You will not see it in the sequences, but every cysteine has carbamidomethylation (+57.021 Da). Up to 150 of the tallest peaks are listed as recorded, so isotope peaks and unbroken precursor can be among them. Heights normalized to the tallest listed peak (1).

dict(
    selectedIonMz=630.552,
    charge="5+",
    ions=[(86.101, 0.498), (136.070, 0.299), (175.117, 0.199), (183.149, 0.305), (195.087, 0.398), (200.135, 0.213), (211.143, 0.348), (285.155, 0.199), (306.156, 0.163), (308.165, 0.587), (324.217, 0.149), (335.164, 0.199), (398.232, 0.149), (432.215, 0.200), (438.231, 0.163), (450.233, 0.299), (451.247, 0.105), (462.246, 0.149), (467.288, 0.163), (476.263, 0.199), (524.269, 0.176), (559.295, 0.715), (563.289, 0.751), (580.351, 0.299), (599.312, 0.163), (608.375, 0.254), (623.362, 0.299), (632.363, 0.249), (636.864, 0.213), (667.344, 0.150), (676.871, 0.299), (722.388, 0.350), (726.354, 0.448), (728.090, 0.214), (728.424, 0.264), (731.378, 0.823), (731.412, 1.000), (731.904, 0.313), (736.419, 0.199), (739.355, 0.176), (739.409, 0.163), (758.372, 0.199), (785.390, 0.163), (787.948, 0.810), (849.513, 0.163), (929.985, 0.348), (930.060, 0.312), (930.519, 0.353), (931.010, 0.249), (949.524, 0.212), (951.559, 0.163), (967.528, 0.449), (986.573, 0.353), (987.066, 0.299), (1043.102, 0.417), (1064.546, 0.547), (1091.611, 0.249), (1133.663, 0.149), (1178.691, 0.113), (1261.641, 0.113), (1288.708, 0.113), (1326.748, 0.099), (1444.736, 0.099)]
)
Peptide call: GHLPPGPTPLPLLGNLLQLRPGALYSGLMR
ID confidence: very likely, 90%
Monoisotopic mass: 3147.7743 Da
Bond coverage: 14 of 29
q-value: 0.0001
Source protein: Cytochrome P450 2S1 (CYP2S1, Q96SQ9)
Position in protein: 30-59
Species: Homo sapiens
Precursor neutral mass: 3147.724 Da
Interpreted peaks:
  175.117 y1
  183.149 int(LP-CO)
  195.087 b2
  211.143 int(LP)
  285.155 int(LGN)
  306.156 y2
  308.165 b3
  450.233 int(PPGPT)
  476.263 y4
  524.269 y10-NH3^2
  559.295 b6
  563.289 y5
  608.375 int(PLLGNL)
  636.864 b13-H2O^2
  722.388 y13-H2O^2
  726.354 y6
  728.090 b21^3
  728.424 b21^3+i
  731.412 b15^2
  787.948 b16^2
  949.524 b10-H2O
  967.528 b10
  986.573 y18^2
  987.066 y18^2+i
  1043.102 b20^2
  1064.546 y10
  1091.611 y20^2
  1444.736 y13-NH3

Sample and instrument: The sample was sourced from Homo sapiens. Digestion enzyme: trypsin. The instrument was TripleTOF 5600.